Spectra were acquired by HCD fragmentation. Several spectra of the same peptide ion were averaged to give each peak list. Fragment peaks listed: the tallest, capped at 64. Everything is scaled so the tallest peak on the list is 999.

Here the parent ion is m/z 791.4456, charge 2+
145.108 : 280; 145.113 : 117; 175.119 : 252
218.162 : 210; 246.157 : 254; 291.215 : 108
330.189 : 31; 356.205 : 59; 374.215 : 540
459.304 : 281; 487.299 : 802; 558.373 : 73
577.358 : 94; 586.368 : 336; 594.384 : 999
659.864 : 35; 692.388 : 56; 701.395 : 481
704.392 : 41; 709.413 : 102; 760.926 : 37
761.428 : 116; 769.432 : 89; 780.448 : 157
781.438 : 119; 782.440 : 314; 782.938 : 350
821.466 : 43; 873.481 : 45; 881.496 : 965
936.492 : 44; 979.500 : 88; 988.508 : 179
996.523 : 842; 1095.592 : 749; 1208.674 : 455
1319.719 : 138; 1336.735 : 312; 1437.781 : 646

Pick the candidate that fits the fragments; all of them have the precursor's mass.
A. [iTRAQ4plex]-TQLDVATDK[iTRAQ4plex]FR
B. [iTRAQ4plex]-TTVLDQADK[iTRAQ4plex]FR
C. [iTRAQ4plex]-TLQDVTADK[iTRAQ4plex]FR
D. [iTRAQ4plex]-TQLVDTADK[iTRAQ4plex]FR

[iTRAQ4plex]-TQLVDTADK[iTRAQ4plex]FR, candidate D.

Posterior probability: 0.99
Interpreted peaks: 145.11 -> intact tag; 175.12 -> y1; 218.16 -> a1; 246.16 -> b1; 356.21 -> b2-H2O; 374.22 -> b2; 459.30 -> a3; 487.30 -> b3; 558.37 -> a4; 577.36 -> y3-NH3; 586.37 -> b4; 594.38 -> y3; 659.86 -> y10-H2O 2+; 692.39 -> y4-NH3; 701.40 -> b5; 704.39 -> b10 2+; 709.41 -> y4; 780.45 -> y5; 782.44 -> precursor-H2O 2+; 782.94 -> precursor-NH3 2+; 873.48 -> b7; 881.50 -> y6; 979.50 -> y7-NH3; 988.51 -> b8; 996.52 -> y7; 1095.59 -> y8; 1208.67 -> y9; 1319.72 -> y10-NH3; 1336.74 -> y10